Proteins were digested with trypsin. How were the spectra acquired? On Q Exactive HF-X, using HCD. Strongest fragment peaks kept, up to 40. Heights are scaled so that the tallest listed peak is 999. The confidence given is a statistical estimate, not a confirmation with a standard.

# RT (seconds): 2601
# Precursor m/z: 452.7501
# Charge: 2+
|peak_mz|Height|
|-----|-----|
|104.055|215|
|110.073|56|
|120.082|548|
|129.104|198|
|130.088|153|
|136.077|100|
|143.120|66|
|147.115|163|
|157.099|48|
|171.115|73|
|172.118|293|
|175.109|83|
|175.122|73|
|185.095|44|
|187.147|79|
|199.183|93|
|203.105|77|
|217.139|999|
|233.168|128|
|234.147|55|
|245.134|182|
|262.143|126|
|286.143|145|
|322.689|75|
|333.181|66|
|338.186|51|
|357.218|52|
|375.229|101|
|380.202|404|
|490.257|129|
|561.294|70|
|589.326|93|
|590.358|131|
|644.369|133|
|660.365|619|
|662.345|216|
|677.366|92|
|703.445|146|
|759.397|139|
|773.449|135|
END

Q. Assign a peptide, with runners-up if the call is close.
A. MIAVDLDK
Certainty: 0.99

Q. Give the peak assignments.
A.
  104.055 imm M
  129.104 y1-H2O
  130.088 y1-NH3
  143.120 internal AV-CO
  147.115 y1
  171.115 internal AV
  217.139 a2
  245.134 b2
  262.143 y2
  286.143 internal AVD
  357.218 y3-H2O
  375.229 y3
  490.257 y4
  589.326 y5
  660.365 y6
  773.449 y7

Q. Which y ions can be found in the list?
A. y1, y2, y3, y4, y5, y6 and y7.

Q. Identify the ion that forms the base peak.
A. The peak at m/z 217.139 comes from a2, that is, the first 2 residues (MI), charge 1+, minus CO.

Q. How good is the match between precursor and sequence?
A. The expected m/z is 452.7441, making the error +13.4 ppm.

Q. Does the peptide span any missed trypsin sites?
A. Zero.